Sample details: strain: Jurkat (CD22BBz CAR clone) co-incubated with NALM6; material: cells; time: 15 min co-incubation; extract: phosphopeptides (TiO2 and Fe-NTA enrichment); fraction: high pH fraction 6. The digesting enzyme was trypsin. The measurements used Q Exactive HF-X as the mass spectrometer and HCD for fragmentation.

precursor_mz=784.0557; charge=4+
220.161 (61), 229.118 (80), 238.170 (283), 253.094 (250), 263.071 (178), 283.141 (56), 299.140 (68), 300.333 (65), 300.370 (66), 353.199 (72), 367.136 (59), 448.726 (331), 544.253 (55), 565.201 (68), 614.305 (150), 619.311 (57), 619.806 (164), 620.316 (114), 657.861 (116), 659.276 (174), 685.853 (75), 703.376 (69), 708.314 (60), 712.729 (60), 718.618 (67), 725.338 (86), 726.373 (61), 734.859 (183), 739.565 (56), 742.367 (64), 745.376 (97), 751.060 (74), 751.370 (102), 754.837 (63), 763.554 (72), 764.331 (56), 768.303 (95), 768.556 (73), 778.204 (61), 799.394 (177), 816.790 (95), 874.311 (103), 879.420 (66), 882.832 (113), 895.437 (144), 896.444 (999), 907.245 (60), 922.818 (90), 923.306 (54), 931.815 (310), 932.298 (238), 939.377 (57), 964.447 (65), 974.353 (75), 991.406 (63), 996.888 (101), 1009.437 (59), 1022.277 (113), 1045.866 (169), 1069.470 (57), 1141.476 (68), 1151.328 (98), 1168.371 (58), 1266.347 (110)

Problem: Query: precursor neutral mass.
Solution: Applying (m/z − 1.00728) × 4 yields 3132.194 Da.

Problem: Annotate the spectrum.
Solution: 238.170: y2, 353.199: y3, 614.305: y5, 742.367: y6, 799.394: y7, 896.444: y8, 448.726: y8++, 253.094: b2, 367.136: b3, 778.204: b6, 907.245: b7, 1022.277: b8, 1151.328: b9, 1266.347: b10, 816.790: b13++, 874.311: b14++, 931.815: b15++, 1045.866: b17++, 220.161: y2-H2O, 299.140: y5-NH3++, 725.338: y6-NH3, 879.420: y8-NH3, 1141.476: y10-NH3, 565.201: b5-H3PO4, 1168.371: b10-H3PO4, 882.832: b15-H3PO4++, 922.818: b15-H2O++, 923.306: b15-NH3++, 939.377: b16-H3PO4++, 996.888: b17-H3PO4++, 229.118: int(DI), 263.071: int(DM[Oxidation]), 283.141: int(PGQ), 544.253: int(PGQNF), 659.276: int(PGQNFD)

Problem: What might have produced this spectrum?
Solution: DHNS[Phospho]EDEDEDK[Label:2H(4)]YADDIDM[Oxidation]PGQNFDSK[Label:2H(4)]
Confidence: 99%

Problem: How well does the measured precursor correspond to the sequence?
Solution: The m/z should be 784.0549 in theory, so the error is +1.1 ppm.

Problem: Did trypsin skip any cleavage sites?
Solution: No, none.

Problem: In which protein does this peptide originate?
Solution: Pre-mRNA-splicing factor SLU7 (SLU7, O95391), residues 232 to 257.

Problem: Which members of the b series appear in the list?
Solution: b2, b3, b6, b7, b8, b9, b10, b13, b14, b15 and b17.